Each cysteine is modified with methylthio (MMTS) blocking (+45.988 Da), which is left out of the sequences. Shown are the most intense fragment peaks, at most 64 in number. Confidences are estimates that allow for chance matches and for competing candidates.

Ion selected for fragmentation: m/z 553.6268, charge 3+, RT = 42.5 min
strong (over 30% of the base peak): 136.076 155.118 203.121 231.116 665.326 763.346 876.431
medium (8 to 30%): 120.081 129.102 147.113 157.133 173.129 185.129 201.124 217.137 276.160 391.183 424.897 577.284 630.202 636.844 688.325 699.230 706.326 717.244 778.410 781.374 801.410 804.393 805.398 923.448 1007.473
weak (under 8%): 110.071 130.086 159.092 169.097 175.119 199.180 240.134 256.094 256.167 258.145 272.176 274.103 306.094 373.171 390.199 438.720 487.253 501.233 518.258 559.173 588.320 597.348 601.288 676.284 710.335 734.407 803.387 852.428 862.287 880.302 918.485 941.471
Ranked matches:
1. EGSLPAAADLHTHAIR (probable)
Modifications: none | Molecular formula: C71H115N23O23 | Matched intensity: 8% | Cleavages seen: 6 of 15 | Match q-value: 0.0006 | Residues whose order the peaks leave open: E1-S3, A6-L10, T12-I15
Labelled peaks:
| m/z | ion |
|---|---|
| 175.119 | y1 |
| 597.348 | y5 |
| 734.407 | y6 |
| 588.320 | y11²⁺ |
| 636.844 | y12²⁺ |
| 274.103 | b3 |
| 256.094 | b3-H2O |
| 110.071 | imm H |
Further peaks fit a co-eluting peptide: VMIGESVDEK, 2+, precursor 553.78. Ions: y1 147.113, b2 231.116, y3 391.183, y5 577.284, y6 706.326, y7 763.346, y8 876.431, y9 1007.473

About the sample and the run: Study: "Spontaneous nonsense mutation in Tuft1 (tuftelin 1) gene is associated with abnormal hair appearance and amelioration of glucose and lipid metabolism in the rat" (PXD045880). Source organism: Rattus norvegicus. Recorded for this sample: strain: BXH6 recombinant inbred; material: liver; genotype: wild type. The digestion used trypsin. Measured on Orbitrap Exploris 480 (HCD).